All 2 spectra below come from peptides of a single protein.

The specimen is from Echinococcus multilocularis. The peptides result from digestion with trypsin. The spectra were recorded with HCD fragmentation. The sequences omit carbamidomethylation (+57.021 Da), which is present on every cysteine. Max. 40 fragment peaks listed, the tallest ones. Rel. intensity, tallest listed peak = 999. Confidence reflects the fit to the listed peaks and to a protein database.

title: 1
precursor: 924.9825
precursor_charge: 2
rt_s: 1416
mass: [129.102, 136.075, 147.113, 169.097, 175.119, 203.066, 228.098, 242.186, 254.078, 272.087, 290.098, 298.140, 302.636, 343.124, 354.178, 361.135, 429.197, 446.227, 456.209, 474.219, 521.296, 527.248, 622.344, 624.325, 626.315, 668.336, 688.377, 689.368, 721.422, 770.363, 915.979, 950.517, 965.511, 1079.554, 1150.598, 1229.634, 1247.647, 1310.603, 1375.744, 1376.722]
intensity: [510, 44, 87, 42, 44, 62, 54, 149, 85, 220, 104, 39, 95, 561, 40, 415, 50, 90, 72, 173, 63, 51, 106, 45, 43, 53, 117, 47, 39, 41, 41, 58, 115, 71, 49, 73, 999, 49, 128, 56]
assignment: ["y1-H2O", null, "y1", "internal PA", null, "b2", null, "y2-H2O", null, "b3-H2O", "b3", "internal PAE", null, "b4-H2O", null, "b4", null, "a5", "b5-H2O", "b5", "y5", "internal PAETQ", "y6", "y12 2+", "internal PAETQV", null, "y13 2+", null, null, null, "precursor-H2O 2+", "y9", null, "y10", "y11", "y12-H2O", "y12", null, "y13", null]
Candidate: DSSALKPAETQVTSSSLK
Confidence in the match: almost certain, 99%

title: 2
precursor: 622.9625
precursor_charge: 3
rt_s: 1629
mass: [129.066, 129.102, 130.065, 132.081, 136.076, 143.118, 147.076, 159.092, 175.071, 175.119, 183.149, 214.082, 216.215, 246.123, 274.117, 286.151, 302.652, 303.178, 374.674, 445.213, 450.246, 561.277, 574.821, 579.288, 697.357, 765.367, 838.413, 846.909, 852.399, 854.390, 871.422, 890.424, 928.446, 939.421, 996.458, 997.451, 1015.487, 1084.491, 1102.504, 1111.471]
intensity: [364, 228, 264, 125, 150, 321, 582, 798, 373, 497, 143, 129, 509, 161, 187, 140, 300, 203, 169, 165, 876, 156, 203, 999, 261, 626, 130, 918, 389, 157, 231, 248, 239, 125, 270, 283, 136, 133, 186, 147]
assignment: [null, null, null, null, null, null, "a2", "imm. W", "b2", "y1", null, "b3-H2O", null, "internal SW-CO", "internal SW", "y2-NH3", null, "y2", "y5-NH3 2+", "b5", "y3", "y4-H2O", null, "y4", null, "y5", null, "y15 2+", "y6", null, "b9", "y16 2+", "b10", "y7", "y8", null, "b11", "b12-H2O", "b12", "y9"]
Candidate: SSGGRPLTDGSSWEFQR
Confidence in the match: almost certain, 99%

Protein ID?
Major egg antigen p40 (EmuJ_000236400, A0A087W1D6).

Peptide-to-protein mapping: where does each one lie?
SSGGRPLTDGSSWEFQR (64-80), DSSALKPAETQVTSSSLK (361-378).

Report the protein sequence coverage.
They cover 7% of the protein, 35 of its 482 residues.